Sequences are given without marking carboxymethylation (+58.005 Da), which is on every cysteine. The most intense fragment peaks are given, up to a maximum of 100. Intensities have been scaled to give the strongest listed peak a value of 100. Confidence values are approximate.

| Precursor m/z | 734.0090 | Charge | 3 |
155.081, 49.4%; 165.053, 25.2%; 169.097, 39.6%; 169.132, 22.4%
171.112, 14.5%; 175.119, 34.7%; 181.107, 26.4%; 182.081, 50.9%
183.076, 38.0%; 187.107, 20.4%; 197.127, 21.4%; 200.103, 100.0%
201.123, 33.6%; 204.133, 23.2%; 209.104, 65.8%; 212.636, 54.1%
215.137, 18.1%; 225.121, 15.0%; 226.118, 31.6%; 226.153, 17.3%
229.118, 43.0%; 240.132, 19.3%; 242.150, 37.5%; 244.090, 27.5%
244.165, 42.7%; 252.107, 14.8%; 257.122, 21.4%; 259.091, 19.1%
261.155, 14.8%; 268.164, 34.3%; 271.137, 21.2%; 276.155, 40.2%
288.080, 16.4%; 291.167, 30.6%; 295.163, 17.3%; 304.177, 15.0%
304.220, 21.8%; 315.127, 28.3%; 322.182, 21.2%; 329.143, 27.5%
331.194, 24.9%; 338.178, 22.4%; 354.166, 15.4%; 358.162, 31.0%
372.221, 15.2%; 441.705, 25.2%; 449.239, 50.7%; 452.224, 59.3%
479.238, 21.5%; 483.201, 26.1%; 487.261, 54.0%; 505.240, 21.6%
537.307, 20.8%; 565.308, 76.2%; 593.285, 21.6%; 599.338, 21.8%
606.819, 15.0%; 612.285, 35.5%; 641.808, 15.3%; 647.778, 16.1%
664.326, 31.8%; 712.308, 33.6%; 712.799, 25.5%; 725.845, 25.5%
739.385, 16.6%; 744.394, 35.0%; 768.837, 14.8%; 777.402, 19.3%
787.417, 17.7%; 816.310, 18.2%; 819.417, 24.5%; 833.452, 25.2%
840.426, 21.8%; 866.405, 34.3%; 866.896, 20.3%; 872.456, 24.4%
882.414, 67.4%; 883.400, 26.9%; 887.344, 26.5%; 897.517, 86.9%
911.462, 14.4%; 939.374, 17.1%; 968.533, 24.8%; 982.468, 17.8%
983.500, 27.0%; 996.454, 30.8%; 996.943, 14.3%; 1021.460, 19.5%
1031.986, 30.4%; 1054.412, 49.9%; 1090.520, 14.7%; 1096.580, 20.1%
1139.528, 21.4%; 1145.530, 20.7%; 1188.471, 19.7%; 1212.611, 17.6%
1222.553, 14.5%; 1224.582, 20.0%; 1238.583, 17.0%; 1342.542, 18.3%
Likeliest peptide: HAEQERDELADEIANSTSGK [90%]
PTMs: none
Formula: C88H142N28O38
Mass error: +0.5 ppm
Share of listed intensity explained: 14%
Cleavages seen: 10 of 19
Precursor neutral mass: 2199.005 Da
Explained peaks: 204.133 y(2), 291.167 y(3), 479.238 y(5), 593.285 y(6), 664.326 y(7), 777.402 y(8), 1021.460 y(10), 996.454 y(18)^2, 1031.986 y(19)^2, 209.104 b(2), 647.778 b(11)^2, 712.308 b(12)^2, 768.837 b(13)^2, 187.107 y(2)-17, 181.107 a(2)

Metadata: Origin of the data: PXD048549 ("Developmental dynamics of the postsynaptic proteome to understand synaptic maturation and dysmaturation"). Organisms in this study: Callithrix jacchus and Mus musculus. Digested with trypsin. For these measurements the instrument was Q Exactive HF-X and fragmentation was done by HCD.